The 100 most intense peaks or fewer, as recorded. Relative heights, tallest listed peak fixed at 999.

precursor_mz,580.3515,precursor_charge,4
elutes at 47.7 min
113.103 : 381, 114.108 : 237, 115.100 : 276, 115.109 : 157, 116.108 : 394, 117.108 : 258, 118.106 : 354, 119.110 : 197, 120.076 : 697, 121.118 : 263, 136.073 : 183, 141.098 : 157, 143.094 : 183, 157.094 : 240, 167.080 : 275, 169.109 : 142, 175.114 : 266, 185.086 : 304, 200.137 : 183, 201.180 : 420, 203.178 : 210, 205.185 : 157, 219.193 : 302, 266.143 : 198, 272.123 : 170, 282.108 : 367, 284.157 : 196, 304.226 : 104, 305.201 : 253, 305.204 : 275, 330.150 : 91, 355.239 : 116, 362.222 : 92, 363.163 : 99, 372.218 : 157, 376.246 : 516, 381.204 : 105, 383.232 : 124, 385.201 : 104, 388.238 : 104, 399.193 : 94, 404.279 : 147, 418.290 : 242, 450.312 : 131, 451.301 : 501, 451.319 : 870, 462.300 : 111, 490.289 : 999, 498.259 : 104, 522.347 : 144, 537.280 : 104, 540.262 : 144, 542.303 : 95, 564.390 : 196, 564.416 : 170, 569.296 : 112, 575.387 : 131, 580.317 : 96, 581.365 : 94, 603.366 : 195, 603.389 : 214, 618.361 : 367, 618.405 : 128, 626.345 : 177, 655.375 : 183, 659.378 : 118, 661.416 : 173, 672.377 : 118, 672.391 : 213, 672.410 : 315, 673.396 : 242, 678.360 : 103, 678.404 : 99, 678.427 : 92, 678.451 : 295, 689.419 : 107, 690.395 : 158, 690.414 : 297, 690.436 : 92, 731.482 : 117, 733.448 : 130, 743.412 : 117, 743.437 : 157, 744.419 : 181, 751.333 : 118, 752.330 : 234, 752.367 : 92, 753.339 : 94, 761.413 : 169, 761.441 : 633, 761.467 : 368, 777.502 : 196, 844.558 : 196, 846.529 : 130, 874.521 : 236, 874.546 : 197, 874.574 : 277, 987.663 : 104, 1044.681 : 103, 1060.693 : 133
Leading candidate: [iTRAQ8plex]-ANLSALLGVDPSVVNIK[iTRAQ8plex] (confident)
Mods: an iTRAQ 8-plex tag on the N-terminus and an iTRAQ 8-plex tag on K17
Explained intensity: 39%
Bond coverage: 10 of 16
Neutral mass: 2317.377 Da
Order taken from the database: L7-V13
Labelled peaks: 451.319 y1+; 564.390 y2+; 678.451 y3+; 777.502 y4+; 376.246 b1+; 490.289 b2+; 603.366 b3+; 690.414 b4+; 761.441 b5+; 874.521 b6+; 661.416 y3-NH3+; 672.391 b4-H2O+; 743.437 b5-H2O+; 744.419 b5-NH3+; 462.300 a2+; 575.387 a3+; 733.448 a5+; 846.529 a6+; 272.123 int. GVD; 284.157 int. PSV; 113.103 tag reporter; 114.108 tag reporter; 115.109 tag reporter; 116.108 tag reporter; 117.108 tag reporter; 118.106 tag reporter; 119.110 tag reporter; 121.118 tag reporter

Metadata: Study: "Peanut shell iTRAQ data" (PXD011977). Species sampled: Arachis hypogaea. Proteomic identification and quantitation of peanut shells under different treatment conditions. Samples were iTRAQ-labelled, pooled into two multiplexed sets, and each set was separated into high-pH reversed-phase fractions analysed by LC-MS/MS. Experimental condition: run type: fraction series; material: shell; extract: high-pH reversed-phase peptide fraction; itraq channels: mixed treatment conditions. Enzymatic digestion was performed using trypsin. The experiment used TripleTOF 5600 as its mass spectrometer.